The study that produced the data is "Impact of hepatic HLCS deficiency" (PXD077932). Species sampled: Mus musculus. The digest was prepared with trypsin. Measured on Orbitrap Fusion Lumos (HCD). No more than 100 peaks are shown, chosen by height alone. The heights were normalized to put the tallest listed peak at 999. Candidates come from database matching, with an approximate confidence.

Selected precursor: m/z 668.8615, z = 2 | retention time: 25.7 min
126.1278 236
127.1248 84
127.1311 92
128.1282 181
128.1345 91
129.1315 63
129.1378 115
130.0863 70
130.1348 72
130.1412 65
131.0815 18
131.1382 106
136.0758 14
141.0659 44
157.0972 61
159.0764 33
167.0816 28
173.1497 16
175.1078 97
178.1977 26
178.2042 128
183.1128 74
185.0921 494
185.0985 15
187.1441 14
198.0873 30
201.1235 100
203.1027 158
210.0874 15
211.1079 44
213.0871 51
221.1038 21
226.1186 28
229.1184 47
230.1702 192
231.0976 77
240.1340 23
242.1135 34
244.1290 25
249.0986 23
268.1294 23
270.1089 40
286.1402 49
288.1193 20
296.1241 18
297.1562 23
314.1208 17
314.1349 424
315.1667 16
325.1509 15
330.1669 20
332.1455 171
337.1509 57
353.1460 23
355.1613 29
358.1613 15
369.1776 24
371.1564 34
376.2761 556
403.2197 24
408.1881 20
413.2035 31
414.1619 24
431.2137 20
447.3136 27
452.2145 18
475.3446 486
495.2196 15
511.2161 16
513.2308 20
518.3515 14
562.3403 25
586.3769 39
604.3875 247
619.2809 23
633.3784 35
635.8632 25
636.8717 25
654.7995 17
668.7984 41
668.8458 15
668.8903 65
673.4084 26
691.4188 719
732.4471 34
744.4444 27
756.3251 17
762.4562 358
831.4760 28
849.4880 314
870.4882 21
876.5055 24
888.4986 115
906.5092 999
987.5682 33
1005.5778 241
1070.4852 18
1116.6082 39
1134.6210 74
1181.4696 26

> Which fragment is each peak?
126.13 reporter ion, 127.12 reporter ion, 127.13 reporter ion, 128.13 reporter ion, 128.13 reporter ion, 129.13 reporter ion, 129.14 reporter ion, 130.13 reporter ion, 130.14 reporter ion, 131.08 internal SA-CO, 131.14 reporter ion, 141.07 internal SA-H2O, 157.10 internal VG, 159.08 internal SA, 175.11 a2, 185.09 b2-H2O, 201.12 internal EV-CO, 203.10 b2, 211.11 internal EV-H2O, 213.09 internal TE-H2O, 226.12 internal VGS-H2O, 229.12 internal EV, 230.17 whole tag, 231.10 internal TE, 244.13 internal VGS, 268.13 internal EVG-H2O, 270.11 internal ASE-H2O, 286.14 internal EVG, 288.12 internal ASE, 314.13 b3-H2O, 315.17 internal VGSA, 330.17 internal TEV, 332.15 b3, 376.28 y1, 403.22 a4, 413.20 b4-H2O, 431.21 b4, 475.34 y2, 586.38 y3-H2O, 604.39 y3, 673.41 y4-H2O, 691.42 y4, 744.44 y5-H2O, 762.46 y5, 831.48 y6-H2O, 849.49 y6, 888.50 y7-H2O, 906.51 y7, 987.57 y8-H2O, 1005.58 y8, 1116.61 y9-H2O, 1134.62 y9

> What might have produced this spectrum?
TTEVGSASEVK[+229.1629] - very high

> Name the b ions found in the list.
b2, b3 and b4.